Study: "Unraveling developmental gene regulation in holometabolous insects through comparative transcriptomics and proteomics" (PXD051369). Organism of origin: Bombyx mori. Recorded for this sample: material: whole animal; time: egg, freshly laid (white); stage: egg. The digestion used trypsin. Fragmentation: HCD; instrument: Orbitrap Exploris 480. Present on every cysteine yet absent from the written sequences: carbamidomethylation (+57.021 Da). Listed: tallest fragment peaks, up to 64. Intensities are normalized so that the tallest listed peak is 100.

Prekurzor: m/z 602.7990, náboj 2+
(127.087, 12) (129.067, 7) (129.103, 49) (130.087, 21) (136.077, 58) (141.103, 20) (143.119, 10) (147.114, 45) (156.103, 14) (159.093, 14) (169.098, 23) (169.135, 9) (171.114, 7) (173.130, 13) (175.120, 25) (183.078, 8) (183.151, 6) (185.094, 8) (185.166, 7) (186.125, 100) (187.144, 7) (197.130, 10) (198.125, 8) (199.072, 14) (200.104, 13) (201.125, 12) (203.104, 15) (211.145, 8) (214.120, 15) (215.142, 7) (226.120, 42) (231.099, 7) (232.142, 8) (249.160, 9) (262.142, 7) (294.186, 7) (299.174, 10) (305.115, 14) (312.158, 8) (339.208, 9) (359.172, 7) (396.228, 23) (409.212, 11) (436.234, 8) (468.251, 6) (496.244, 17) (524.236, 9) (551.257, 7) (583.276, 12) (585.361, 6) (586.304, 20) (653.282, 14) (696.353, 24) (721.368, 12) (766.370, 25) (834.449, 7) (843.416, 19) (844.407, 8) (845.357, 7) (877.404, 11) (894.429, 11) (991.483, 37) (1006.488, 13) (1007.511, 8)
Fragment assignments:
m/z 129.10: y1-H2O+
m/z 130.09: y1-NH3+
m/z 147.11: y1+
m/z 186.13: a2+
m/z 214.12: b2+
m/z 262.14: y2+
m/z 339.21: internal-PQI
m/z 409.21: y3+
m/z 468.25: internal-PQIE
m/z 496.24: y8++
m/z 524.24: y4+
m/z 583.28: internal-PQIED
m/z 653.28: y5+
m/z 766.37: y6+
m/z 877.40: y7-NH3+
m/z 894.43: y7+
m/z 991.48: y8+
Assignment: NVPQIEDFDK (prob. 99%)
PTMs: none | Error: +5.2 ppm | Matched intensity: 40% | Neutral mass: 1203.583 Da | Residues the ladder does not order: N1-V2